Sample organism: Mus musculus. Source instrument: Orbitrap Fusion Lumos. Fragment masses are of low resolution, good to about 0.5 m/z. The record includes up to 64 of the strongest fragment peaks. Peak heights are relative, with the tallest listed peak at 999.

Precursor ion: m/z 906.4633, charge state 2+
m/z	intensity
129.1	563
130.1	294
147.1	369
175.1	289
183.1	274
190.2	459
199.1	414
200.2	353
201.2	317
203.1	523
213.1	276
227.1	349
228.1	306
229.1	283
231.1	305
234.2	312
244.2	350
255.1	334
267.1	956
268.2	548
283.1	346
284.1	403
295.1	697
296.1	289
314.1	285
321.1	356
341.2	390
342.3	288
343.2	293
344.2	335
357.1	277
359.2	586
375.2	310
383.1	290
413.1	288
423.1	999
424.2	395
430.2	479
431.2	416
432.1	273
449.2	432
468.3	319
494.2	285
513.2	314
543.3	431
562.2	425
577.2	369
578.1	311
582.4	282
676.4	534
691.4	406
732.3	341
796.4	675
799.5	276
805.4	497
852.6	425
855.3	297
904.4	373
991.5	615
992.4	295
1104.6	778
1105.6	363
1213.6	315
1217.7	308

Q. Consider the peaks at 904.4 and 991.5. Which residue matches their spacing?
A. Gap of 87.1 observed, consistent with residue mass 87.0 for serine (S).

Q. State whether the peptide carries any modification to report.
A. Yes, as follows: oxidation on M1.

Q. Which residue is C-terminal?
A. That is lysine (K).

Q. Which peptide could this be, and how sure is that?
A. {"M[+15.9949]FQATILSVENLQSSK": "99%"}

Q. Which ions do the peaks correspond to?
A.
147.1 y1+
234.2 y2+
321.1 y3+
449.2 y4+
562.2 y5+
676.4 y6+
805.4 y7+
904.4 y8+
991.5 y9+
1104.6 y10+
1217.7 y11+
295.1 b2+
423.1 b3+
494.2 b4+
129.1 y1-H2O+
577.2 b5-H2O+
267.1 a2+
424.2 b3+ iso1
992.4 y9+ iso1
1105.6 y10+ iso1

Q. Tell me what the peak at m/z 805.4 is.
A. Peak m/z 805.4 -> y7+: the last 7 residues (ENLQSSK), charge 1+.